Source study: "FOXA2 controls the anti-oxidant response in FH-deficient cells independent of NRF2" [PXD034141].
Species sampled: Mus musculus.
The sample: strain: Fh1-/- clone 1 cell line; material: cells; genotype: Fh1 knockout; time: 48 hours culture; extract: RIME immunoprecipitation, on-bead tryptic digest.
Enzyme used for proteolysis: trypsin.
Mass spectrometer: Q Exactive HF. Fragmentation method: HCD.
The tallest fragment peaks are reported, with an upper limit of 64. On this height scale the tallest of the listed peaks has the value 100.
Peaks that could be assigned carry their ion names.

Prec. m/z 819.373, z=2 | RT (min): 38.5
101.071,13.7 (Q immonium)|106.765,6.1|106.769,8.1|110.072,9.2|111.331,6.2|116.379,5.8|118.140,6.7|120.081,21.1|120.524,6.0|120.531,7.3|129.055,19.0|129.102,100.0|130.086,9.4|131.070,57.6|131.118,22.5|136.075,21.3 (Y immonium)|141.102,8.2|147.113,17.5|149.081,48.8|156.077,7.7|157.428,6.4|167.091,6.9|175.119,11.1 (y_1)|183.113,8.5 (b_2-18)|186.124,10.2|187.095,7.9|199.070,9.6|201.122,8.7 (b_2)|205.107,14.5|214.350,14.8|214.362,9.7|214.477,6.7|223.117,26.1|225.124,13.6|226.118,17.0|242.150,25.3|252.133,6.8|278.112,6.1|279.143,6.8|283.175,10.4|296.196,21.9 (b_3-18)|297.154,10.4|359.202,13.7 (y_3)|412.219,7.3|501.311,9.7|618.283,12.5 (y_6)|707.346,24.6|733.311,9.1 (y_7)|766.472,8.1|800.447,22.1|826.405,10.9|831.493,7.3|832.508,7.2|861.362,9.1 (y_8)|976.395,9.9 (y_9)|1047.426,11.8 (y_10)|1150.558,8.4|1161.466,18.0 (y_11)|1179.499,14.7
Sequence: VTLYNADQDGSDSPR
ID confidence: very strong, 99%
Formula: C67H104N20O28; Source protein: Forkhead box protein J3 (Foxj3, Q8BUR3); Observed mass: 1636.731 Da